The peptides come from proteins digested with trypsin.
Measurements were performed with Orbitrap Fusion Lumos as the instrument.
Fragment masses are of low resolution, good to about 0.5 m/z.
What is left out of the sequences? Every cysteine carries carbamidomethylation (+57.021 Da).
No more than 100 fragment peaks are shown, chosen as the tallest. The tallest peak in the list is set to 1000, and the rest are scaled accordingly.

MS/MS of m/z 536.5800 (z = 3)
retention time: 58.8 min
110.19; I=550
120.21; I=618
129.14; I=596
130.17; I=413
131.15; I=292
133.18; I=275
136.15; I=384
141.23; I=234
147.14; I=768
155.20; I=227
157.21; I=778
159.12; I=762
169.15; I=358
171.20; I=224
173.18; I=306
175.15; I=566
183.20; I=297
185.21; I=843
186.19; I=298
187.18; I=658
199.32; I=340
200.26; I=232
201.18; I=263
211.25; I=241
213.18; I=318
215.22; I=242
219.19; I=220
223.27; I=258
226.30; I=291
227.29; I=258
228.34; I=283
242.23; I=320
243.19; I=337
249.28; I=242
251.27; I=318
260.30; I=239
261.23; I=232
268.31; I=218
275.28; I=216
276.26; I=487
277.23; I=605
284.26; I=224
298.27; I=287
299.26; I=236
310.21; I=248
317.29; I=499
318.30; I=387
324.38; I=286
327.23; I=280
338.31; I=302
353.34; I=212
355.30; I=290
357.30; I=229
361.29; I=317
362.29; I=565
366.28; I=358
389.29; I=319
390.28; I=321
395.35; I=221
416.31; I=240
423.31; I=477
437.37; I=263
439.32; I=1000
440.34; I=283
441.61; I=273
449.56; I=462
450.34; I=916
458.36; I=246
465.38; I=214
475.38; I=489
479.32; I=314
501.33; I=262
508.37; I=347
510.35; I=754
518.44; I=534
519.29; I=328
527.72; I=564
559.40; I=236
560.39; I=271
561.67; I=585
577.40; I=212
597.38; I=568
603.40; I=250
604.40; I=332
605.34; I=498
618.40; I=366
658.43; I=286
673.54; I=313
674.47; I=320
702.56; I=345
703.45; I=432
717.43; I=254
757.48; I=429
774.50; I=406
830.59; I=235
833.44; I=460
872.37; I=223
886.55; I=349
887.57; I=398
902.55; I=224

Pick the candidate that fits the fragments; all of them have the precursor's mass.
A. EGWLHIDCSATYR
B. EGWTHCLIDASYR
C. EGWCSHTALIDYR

The answer is A. Matching b and y ions: 13 for A, 8 for B and 9 for C.

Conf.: secure, 99%
Interpreted peaks: 439.32: y(3) | 157.21: y(1)-H2O | 159.12: immonium W | 510.35: y(4) | 187.18: b(2) | 561.67: y(9)^2 | 597.38: y(5) | 175.15: y(1) | 110.19: immonium H | 757.48: y(6) | 136.15: immonium Y | 618.40: y(10)^2 | 338.31: y(2) | 440.34: y(3)+i | 717.43: b(12)^2 | 458.36: a(4) | 872.37: y(7)